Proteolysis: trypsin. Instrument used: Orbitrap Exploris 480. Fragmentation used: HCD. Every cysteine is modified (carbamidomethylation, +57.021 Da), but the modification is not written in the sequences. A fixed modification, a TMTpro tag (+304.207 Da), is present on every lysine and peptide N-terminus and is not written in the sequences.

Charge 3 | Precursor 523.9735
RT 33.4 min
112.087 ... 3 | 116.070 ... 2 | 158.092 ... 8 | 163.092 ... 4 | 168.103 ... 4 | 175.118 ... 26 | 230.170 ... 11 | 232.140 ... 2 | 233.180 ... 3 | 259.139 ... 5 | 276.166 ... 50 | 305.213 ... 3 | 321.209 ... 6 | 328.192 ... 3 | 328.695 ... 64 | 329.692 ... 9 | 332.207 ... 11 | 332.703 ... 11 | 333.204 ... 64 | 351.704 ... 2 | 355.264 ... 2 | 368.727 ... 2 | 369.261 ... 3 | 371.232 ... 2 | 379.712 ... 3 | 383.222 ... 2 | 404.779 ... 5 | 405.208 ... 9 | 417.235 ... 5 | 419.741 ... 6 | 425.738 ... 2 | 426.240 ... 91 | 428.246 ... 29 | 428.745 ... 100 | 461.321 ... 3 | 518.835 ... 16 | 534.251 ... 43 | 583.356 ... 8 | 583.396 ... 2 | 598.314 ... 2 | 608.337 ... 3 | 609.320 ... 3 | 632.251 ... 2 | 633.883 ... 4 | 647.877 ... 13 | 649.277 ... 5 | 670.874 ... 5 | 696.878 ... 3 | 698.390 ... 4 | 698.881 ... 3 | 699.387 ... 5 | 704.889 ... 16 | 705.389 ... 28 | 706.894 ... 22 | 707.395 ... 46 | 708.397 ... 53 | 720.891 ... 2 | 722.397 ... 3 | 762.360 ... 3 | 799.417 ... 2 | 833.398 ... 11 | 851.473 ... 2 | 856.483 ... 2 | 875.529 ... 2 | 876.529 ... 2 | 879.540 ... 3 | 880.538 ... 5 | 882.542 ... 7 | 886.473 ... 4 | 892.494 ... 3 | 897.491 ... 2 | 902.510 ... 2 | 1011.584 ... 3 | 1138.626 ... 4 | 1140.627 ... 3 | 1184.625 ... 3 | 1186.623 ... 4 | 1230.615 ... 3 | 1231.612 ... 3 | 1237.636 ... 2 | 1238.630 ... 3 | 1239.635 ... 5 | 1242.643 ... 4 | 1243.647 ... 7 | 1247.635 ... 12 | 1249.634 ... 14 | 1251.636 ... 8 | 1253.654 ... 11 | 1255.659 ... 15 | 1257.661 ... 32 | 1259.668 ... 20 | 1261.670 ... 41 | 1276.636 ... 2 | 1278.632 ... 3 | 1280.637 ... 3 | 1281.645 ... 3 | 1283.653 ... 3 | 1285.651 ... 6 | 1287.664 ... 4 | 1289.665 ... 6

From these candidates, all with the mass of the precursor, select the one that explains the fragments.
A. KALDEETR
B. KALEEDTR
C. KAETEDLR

Chosen: A (KALDEETR). The b and y ions that match come to 13 for A, 10 for B and 6 for C.

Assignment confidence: 0.99
Assignments: 112.087 imm R-NH3; 158.092 y1-NH3; 175.118 y1; 259.139 y2-NH3; 276.166 y2; 305.213 intact tag; 369.261 b1^2; 404.779 b2^2; 405.208 y3; 461.321 b3^2; 518.835 b4^2; 534.251 y4; 583.356 b5^2; 632.251 y5-NH3; 647.877 b6^2; 649.277 y5; 762.360 y6; 833.398 y7